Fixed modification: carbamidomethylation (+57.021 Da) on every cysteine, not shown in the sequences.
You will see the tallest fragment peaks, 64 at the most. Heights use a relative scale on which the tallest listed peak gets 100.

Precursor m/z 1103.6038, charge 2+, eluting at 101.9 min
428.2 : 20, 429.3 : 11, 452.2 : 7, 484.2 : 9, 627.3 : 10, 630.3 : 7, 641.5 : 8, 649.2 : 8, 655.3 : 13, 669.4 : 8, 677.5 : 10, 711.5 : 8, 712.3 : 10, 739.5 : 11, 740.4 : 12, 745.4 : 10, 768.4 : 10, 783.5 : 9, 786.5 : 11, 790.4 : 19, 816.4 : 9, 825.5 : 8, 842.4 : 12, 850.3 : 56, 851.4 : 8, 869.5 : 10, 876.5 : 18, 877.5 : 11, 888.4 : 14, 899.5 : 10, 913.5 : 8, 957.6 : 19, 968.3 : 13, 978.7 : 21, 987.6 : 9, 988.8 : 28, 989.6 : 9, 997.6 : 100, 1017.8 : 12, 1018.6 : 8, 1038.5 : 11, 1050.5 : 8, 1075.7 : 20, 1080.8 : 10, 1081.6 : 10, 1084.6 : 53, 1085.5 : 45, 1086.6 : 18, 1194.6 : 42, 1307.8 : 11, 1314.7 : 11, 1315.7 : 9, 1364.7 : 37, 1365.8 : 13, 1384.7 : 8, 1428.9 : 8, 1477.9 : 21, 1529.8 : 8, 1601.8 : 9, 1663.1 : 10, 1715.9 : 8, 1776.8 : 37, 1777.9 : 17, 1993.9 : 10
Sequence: VLPAYNALGLSEKPSSQIYR - 90%
PTMs: none
Molecular formula: C100H160N26O30
Intensity explained: 41%
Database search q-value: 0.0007
From protein: 2'-5' oligoadenylate synthase (OAS2, A0A8C0RU81)
Protein's organism: Canis lupus
Precursor neutral mass: 2205.193 Da
Fragment ions: y7 (850.3); y8 +K (978.7); y10 +SE (1194.6); y11 +L (1307.8); y12 +G (1364.7); y13 +L (1477.9); y13++ (739.5); y16++ +YNA (913.5); y18 +PA (1993.9); y18++ (997.6); b8 (842.4); b9 +G (899.5); y5-NH3 (649.2); b6-NH3 (641.5); b7-H2O (711.5); b7-NH3 (712.3); b8-NH3 (825.5); b11-H2O (1081.6); a6 (630.3); y7 13C (851.4); y12 13C (1365.8)

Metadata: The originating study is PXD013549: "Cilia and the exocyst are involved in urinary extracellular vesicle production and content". This one is from Canis lupus familiaris. Sample details: strain: MDCK; material: extracellular vesicles from conditioned medium; medium: MEM with 5% exosome-depleted FBS; extract: ultracentrifugation pellet, tryptic digest. The proteins underwent trypsin digestion. Acquisition was done on LTQ Orbitrap Elite. Fragment masses are of low resolution, good to about 0.5 m/z.